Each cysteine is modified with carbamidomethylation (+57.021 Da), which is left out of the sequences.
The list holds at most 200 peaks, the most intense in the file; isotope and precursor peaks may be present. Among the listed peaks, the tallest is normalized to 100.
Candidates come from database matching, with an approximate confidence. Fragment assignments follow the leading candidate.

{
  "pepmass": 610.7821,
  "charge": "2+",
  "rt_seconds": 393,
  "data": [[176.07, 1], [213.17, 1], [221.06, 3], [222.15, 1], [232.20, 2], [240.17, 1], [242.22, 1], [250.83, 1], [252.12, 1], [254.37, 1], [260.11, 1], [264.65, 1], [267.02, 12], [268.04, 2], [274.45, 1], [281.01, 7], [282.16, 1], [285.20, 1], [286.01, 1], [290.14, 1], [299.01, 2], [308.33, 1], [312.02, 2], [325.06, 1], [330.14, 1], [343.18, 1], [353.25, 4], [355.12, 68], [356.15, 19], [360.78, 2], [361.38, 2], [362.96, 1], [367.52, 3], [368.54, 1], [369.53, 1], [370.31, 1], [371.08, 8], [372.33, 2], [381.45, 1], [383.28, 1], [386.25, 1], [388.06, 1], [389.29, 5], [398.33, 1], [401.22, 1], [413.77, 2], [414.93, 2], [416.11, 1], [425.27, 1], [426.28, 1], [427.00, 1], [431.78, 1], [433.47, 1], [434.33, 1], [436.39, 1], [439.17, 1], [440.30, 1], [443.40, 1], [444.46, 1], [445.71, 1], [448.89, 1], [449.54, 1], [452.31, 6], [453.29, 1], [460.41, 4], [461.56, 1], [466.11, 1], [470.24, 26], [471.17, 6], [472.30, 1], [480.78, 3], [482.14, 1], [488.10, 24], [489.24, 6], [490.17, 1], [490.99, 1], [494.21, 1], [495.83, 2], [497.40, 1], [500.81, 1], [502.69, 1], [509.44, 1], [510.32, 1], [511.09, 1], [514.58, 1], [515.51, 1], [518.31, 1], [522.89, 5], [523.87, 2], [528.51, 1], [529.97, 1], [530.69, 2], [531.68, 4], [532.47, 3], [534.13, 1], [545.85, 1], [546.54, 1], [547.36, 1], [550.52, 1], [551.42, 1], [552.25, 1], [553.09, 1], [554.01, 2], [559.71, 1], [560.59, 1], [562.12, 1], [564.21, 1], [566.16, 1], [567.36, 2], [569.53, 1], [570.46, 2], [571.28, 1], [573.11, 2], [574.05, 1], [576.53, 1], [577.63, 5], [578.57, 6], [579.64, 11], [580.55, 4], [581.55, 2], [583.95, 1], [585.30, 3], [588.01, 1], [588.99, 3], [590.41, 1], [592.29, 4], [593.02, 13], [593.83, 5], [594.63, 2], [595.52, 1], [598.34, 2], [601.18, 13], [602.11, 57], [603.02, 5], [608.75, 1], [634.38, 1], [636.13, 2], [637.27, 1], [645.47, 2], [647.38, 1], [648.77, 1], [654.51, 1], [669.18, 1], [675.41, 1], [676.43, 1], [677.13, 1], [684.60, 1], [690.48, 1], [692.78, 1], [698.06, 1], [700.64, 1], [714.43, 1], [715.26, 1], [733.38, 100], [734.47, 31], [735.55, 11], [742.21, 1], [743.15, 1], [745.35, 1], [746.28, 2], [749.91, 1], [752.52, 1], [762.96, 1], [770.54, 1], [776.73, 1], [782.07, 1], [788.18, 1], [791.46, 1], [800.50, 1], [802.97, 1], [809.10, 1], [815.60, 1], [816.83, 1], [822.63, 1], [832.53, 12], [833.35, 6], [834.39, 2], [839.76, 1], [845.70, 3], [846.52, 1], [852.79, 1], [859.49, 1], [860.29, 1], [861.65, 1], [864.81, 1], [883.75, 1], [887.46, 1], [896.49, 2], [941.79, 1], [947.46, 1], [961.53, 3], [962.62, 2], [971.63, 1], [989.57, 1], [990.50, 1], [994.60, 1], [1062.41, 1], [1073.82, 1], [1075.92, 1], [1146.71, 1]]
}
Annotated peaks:
y6: 733.38
y7 +V: 832.53
b4: 389.29
b5 +V: 488.10
b6 +P: 585.30
b4-H2O: 371.08
b5-H2O: 470.24
prec-H2O^2: 602.11
b5-H2O M+1: 471.17
y6 M+1: 734.47
y7 M+1: 833.35
Sequence: TGTEVPM(ox)QEGR, confident, 99%
Chemical formula: C48H81N15O20S | Monoisotopic mass: 1219.5503 Da | Intensity explained: 42% | Cleavages seen: 3 of 10 | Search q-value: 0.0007 | Observed mass: 1219.550 Da | Order not shown by the fragments: T1-E4, M7-R11

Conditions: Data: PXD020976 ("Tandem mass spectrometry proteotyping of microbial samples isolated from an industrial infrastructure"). Proteins were proteolysed with trypsin. Recorded on LTQ Orbitrap. Fragments were measured at unit resolution, so match them within 0.5 m/z.